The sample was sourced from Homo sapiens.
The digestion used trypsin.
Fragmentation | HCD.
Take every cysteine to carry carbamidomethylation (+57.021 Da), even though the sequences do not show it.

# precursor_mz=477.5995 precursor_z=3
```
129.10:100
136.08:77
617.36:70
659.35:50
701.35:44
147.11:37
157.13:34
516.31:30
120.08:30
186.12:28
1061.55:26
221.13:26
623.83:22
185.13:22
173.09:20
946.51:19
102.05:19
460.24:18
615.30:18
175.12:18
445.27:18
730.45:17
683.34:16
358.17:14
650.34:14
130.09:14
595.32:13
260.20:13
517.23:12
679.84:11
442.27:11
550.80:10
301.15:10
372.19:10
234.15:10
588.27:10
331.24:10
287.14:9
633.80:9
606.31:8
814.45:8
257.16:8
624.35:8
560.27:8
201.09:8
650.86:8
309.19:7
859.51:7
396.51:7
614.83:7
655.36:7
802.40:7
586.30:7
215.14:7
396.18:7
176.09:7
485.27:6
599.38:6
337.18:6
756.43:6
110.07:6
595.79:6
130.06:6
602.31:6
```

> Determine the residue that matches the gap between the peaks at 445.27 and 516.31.
A gap of 71.04 fits alanine (A), residue mass 71.04.

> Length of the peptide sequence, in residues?
The peptide is 14 residues long.

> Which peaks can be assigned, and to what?
147.11 [y1 +K] | 260.20 [y2 +L] | 331.24 [y3 +A] | 445.27 [y4 +N] | 516.31 [y5 +A] | 617.36 [y6 +T] | 309.19 [y6++] | 730.45 [y7 +I] | 946.51 [y9 +SE] | 1061.55 [y10 +D] | 595.32 [y11++ +K] | 623.83 [y12++ +G] | 659.35 [y13++ +A] | 185.13 [b2 +LA] | 485.27 [b5 +GKD] | 701.35 [b7 +SE] | 586.30 [b12++] | 129.10 [y1-H2O] | 130.09 [y1-NH3] | 614.83 [y12-H2O++] | 650.34 [y13-H2O++] | 683.34 [b7-H2O] | 157.13 [a2] | 173.09 [int. TA] | 186.12 [int. GK] | 215.14 [int. IT] | 257.16 [int. AGK] | 287.14 [int. TAN] | 301.15 [int. GKD] | 358.17 [int. TANA] | 102.05 [E immonium]

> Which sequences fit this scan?
LAGKDSEITANALK
Estimated confidence: 0.99